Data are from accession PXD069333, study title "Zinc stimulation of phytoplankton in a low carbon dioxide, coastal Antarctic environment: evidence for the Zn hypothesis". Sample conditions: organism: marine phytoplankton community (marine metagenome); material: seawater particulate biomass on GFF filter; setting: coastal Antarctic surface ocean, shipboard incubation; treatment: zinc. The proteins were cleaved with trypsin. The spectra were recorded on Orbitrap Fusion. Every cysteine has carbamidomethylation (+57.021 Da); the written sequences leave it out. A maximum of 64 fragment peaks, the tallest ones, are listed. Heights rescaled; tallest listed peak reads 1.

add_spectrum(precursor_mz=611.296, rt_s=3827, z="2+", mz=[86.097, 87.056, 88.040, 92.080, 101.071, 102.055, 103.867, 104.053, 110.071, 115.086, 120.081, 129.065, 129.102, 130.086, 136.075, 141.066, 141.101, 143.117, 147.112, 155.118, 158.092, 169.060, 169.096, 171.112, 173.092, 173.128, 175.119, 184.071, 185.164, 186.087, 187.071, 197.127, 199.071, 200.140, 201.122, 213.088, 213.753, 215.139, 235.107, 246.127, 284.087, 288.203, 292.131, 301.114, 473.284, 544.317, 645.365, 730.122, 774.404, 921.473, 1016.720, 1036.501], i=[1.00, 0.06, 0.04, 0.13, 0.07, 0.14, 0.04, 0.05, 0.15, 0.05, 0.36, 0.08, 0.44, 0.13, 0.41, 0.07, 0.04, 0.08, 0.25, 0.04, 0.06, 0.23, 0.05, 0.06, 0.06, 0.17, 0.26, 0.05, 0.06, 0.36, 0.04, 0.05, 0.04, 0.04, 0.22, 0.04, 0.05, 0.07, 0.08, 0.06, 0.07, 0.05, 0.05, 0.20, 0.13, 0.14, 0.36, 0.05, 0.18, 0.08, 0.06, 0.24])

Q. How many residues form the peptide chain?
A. The peptide is 11 residues long.

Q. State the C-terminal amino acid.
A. Arginine, R.

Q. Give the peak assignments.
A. y1 +R = 175.119, y2 +L = 288.203, y4 +GQ = 473.284, y5 +A = 544.317, y6 +T = 645.365, y7 +E = 774.404, y8 +F = 921.473, y9 +D = 1036.501, b2 +GQ = 186.087, b3 +D = 301.114, b2-NH3 = 169.060, b3-NH3 = 284.087, a2 = 158.092, int(AG) = 129.065, int(TA) = 173.092, immonium L/I = 86.097, immonium D = 88.040, immonium Q = 101.071, immonium E = 102.055, immonium F = 120.081

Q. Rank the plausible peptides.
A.
- GQDFETAGQLR, almost certain, 99%

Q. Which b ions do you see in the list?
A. b2 and b3.